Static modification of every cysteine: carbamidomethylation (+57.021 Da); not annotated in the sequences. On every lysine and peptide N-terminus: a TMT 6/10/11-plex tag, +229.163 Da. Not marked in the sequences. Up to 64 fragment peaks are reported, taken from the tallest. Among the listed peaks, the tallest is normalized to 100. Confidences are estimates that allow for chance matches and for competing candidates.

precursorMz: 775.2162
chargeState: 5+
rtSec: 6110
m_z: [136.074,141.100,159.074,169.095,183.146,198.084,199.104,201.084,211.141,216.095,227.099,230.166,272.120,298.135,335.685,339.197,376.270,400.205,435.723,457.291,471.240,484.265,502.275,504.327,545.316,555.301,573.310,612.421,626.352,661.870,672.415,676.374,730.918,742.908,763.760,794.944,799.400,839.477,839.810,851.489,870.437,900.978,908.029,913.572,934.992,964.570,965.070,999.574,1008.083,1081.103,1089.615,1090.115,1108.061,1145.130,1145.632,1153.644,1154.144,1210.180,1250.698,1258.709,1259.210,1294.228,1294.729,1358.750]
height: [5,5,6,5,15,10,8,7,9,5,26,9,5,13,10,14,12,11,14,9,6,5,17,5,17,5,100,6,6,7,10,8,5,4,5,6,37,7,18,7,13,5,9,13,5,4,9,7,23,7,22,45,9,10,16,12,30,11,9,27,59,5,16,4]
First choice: AGGSAPEAAGSAEAPLQYSLLLQYLVGDKRQPR (confidence 0.99)
PTMs: only the fixed ones; Calculated mass: 3871.0998 Da; Mass error: -14.2 ppm; Share of listed intensity explained: 83%; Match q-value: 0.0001; Protein's organism: Mus musculus; Precursor neutral mass: 3871.045 Da; Residues the ladder does not order: A1-S4, P6-E7, A9-A12, Y24-D28, K29-R33
Fragment annotation: 136.07: Imm-Y, 141.10: internal-AP-28, 159.07: internal-SA, 169.10: internal-AP, 183.15: internal-PL-28, 198.08: internal-GSA-18, 199.10: internal-PE-28, 201.08: internal-EA, 211.14: internal-PL, 216.10: internal-GSA, 227.10: internal-PE, 230.17: whole tag, 272.12: internal-EAA, 298.14: internal-APE, 339.20: internal-PLQ, 457.29: y5^2, 484.27: b4-18, 502.28: b4, 545.32: a5, 555.30: b5-18, 573.31: b5, 730.92: y10^2, 794.94: y11^2, 799.40: b7, 839.48: y19^3, 839.81: y19^3 M+1, 851.49: y12^2, 870.44: b8, 908.03: y13^2, 913.57: y5, 964.57: y14^2, 965.07: y14^2 M+1, 999.57: y15-17^2, 1008.08: y15^2, 1081.10: y16-17^2, 1089.62: y16^2, 1090.12: y16^2 M+1, 1145.13: y17-17^2, 1145.63: y17-17^2 M+1, 1153.64: y17^2, 1154.14: y17^2 M+1, 1210.18: y18^2, 1258.71: y19^2, 1259.21: y19^2 M+1, 1294.23: y20^2, 1358.75: y21^2

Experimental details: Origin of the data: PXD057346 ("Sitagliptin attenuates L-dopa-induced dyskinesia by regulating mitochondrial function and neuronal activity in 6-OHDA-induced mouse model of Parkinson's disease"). Source species: Mus musculus. Conditions of this sample: run type: fraction series; material: striatum; mixed conditions: vehicle + L-dopa and sitagliptin + L-dopa; fraction: fraction 01. The digest was prepared with trypsin. Data were collected with HCD fragmentation on Orbitrap Exploris 240.